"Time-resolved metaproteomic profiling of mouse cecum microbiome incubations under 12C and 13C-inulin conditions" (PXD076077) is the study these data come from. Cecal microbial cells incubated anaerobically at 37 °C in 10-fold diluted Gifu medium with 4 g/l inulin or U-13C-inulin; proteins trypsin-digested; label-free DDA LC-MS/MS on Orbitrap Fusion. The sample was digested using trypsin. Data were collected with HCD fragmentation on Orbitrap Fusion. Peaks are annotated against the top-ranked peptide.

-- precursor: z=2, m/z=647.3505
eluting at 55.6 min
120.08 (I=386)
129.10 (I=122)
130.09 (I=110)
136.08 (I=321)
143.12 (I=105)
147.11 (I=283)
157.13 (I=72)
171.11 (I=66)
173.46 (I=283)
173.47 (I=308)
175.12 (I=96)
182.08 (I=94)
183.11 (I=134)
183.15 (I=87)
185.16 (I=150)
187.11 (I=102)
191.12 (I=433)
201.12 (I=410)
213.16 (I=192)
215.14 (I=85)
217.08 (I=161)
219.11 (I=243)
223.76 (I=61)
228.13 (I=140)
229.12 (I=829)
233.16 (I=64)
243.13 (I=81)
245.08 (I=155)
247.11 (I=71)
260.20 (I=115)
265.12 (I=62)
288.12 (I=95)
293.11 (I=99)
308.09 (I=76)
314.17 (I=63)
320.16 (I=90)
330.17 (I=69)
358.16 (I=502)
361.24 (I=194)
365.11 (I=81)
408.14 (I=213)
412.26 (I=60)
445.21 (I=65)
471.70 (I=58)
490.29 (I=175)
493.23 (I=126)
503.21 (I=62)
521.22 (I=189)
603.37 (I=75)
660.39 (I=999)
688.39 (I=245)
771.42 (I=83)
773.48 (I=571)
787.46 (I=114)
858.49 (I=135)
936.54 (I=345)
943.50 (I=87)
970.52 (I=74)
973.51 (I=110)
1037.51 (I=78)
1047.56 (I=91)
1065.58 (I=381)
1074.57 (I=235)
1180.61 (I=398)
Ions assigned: 660.39 is y6, 229.12 is b2, 773.48 is y7, 358.16 is b3, 201.12 is a2, 1180.61 is y10, 1065.58 is y9, 936.54 is y8, 136.08 is immonium Y, 147.11 is y1, 408.14 is int. DEY, 361.24 is y3, 521.22 is b4, 490.29 is y4, 217.08 is int. DE-CO, 245.08 is int. DE, 493.23 is a4, 129.10 is y1-H2O, 260.20 is y2, 130.09 is y1-NH3, 143.12 is int. LG-CO, 293.11 is int. EY, 1047.56 is y9-H2O, 215.14 is int. TL, 243.13 is int. LE, 603.37 is y5, 330.17 is a3, 171.11 is int. LG, 503.21 is b4-H2O, 265.12 is int. EY-CO
Peptide call: IDEYLGLETLK, very strong
Share of listed intensity explained: 61%
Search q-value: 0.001
Specificity: one end was not made by the enzyme
Order taken from the database: none